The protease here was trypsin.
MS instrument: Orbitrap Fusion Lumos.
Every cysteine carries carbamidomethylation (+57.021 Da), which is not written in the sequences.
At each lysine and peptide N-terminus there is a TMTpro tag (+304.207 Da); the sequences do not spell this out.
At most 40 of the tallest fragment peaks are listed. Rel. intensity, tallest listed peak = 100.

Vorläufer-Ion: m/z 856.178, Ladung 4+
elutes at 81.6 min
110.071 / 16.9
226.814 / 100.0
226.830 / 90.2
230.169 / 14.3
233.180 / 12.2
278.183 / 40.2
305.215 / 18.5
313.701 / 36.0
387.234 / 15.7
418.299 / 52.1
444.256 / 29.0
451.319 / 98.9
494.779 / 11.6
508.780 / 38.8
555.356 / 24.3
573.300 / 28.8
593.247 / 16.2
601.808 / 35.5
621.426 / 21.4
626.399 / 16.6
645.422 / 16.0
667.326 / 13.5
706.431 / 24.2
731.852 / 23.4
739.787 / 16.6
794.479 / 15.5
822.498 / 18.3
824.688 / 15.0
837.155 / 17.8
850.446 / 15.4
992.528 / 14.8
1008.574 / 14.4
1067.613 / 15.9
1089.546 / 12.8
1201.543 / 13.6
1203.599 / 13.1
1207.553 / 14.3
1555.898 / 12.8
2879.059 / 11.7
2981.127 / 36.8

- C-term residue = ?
  The residue is lysine (K).

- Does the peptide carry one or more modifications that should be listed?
  No.

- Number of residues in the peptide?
  Residue count: 24.

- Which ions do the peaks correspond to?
  y1+ at 451.319 | b1+ at 418.299 | b2++ at 278.183 | b6++ at 508.780 | b3++ at 313.701 | b8++ at 601.808 | b5++ at 444.256 | b7++ at 573.300 | b2+ at 555.356 | b10++ at 731.852 | y3+ at 621.426 | cleaved tag at 305.215 | y5+ at 822.498 | imm. H at 110.071 | b3+ at 626.399 | internal PHGWD at 593.247 | b4++ at 387.234 | y12++ at 850.446 | y6+ at 1008.574 | b18++ at 1207.553 | b9++ at 667.326

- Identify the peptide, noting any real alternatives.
  IHAFNEEGMEPYPHGWDVWSNGIK 99%

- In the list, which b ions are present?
  b1, b2, b3, b4, b5, b6, b7, b8, b9, b10 and b18.